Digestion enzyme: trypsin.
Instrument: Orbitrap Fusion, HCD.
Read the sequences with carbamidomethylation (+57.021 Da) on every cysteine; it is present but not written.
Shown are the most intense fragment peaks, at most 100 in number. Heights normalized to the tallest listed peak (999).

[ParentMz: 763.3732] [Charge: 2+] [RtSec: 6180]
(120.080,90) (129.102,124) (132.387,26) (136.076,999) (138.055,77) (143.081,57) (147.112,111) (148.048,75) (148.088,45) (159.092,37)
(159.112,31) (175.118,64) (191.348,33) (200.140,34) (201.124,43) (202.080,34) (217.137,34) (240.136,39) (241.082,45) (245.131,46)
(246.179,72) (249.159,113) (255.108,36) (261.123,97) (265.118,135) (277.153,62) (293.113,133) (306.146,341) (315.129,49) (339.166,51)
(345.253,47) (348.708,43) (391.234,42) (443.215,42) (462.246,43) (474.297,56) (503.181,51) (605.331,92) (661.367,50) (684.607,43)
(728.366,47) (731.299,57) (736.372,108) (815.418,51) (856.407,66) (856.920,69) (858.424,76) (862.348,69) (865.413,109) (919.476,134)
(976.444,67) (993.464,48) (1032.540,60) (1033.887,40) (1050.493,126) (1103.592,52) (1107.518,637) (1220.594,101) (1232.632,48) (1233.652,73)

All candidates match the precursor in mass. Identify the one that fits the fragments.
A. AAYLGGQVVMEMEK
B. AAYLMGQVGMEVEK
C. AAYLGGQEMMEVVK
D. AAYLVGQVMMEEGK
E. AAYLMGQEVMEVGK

C (AAYLGGQEMMEVVK). Ion types: b and y; matched: 8 for A, 5 for B, 13 for C, 5 for D and 5 for E.

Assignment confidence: high, 99%
Annotation:
* 147.112 = y1
* 246.179 = y2
* 345.253 = y3
* 474.297 = y4
* 605.331 = y5
* 736.372 = y6
* 865.413 = y7
* 993.464 = y8
* 1050.493 = y9
* 1107.518 = y10
* 1220.594 = y11
* 143.081 = b2
* 306.146 = b3
* 129.102 = y1-H2O
* 976.444 = y8-NH3
* 249.159 = int YL-CO
* 277.153 = int YL
* 315.129 = int GQE
* 136.076 = imm(Y)